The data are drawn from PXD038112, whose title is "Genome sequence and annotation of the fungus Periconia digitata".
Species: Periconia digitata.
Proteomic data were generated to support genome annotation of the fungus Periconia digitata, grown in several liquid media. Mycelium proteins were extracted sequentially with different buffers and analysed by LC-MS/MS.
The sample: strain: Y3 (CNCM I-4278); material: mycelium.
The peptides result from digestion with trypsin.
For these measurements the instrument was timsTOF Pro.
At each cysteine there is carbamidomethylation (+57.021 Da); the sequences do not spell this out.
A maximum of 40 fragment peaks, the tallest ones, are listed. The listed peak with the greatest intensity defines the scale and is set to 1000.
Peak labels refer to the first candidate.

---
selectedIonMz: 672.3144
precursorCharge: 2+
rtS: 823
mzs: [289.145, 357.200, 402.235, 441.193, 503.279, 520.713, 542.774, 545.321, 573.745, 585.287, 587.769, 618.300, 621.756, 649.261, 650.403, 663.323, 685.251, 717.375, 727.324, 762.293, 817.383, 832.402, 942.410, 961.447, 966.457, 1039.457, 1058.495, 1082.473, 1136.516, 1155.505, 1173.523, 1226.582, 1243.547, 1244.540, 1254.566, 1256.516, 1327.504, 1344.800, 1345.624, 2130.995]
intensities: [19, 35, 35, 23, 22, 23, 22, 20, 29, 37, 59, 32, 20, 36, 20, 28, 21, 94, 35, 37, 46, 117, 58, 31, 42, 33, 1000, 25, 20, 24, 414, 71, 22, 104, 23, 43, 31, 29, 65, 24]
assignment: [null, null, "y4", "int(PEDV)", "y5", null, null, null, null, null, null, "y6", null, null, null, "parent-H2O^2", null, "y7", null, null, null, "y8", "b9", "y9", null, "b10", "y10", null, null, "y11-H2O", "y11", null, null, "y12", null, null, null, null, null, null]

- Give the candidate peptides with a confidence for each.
  VADPEDVDTPASK (confidence 0.99)

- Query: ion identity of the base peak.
  At m/z 1058.495: y10, corresponding to the last 10 residues (PEDVDTPASK), charge 1+.

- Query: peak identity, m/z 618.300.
  m/z: 618.300 | Ion: y6 | Description: the last 6 residues (DTPASK), charge 1+

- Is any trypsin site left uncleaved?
  It has none.